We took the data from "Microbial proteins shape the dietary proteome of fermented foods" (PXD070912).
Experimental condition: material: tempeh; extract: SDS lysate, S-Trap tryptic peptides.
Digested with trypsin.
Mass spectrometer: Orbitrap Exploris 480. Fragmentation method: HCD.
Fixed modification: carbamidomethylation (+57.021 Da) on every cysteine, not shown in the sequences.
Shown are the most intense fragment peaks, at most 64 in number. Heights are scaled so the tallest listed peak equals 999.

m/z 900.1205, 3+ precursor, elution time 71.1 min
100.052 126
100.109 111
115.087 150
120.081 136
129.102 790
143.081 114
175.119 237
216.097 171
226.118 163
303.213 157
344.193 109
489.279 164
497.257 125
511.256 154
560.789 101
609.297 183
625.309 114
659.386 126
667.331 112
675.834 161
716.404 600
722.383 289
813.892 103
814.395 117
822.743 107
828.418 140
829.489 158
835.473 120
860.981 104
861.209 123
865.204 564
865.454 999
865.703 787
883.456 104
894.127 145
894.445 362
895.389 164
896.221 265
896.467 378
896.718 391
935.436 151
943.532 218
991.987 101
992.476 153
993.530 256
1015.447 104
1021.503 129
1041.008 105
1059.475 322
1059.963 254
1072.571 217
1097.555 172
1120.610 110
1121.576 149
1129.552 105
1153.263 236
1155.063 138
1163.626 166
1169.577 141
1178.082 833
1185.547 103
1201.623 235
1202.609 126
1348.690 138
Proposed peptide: TNKPHESNIVETFEENLGGIGEKR (0.99)
Modified residues: none
Molecular formula: C115H184N34O41
Theoretical neutral mass: 2697.3358 Da
Share of listed intensity explained: 40%
Order taken from the database: T1-N2, H5-I9, G19-I20, G21-E22
Labelled peaks:
y1 175.119
y2 303.213
y4 489.279
y6 659.386
y7 716.404
y8 829.489
y9 943.532
y10 1072.571
y11 1201.623
y12 1348.690
y20(2+) 1129.552
y21(2+) 1178.082
y22(3+) 828.418
b2 216.097
b3 344.193
b9 1021.503
b9(2+) 511.256
b10(2+) 560.789
b11(2+) 625.309
b12(2+) 675.834
b14(2+) 813.892
b16(2+) 935.436
b17(2+) 991.987
y21-NH3(2+) 1169.577
b12-NH3(2+) 667.331
parent-H2O(3+) 894.127
parent-NH3(3+) 894.445
imm. F 120.081
b14(2+)+i 814.395
Likely also present: AAPTGNERCPLTVVQSRNELDKGIGTIISSPYR (4+, m/z 900.72): b2 143.081, y5 609.297, y6 722.383, y7 835.473, y9 993.530